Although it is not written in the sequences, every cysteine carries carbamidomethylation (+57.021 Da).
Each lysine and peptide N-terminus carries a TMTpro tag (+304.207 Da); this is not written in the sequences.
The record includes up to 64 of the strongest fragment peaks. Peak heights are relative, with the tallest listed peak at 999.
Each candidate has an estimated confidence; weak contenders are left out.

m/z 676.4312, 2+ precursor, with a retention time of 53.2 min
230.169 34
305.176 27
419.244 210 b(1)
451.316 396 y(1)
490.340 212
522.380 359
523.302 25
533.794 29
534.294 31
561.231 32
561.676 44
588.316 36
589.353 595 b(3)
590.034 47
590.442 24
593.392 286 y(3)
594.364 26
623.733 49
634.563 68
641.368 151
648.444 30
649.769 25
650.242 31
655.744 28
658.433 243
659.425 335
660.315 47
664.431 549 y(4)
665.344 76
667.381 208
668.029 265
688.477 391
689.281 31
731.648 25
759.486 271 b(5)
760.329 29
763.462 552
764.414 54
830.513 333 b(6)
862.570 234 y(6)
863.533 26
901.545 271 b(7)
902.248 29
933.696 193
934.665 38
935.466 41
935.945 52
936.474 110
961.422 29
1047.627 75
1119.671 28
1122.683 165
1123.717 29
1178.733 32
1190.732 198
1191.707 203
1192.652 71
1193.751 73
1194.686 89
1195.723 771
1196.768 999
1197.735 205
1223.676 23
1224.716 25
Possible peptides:
#1 NAVVAAAK - 99%
Modified residues: only the fixed ones
Calculated monoisotopic mass: 1350.8480 Da
Backbone bonds with an ion: 7 of 7
From protein: Zinc metalloproteinase / aureolysin (KY5_6977c, A0A291QKM1)
Species: Streptomyces formicae
Precursor neutral mass: 1350.848 Da
Residues the ladder does not order: none

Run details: Species of origin: Streptomyces formicae. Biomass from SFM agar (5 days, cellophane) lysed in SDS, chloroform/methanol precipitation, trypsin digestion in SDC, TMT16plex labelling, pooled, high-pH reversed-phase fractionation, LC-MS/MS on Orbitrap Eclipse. Experimental condition: material: whole-cell biomass; medium: SFM agar; time: 5 days growth. Cleavage enzyme: trypsin. Peptides were fragmented with CID and the spectra were recorded on Orbitrap Eclipse.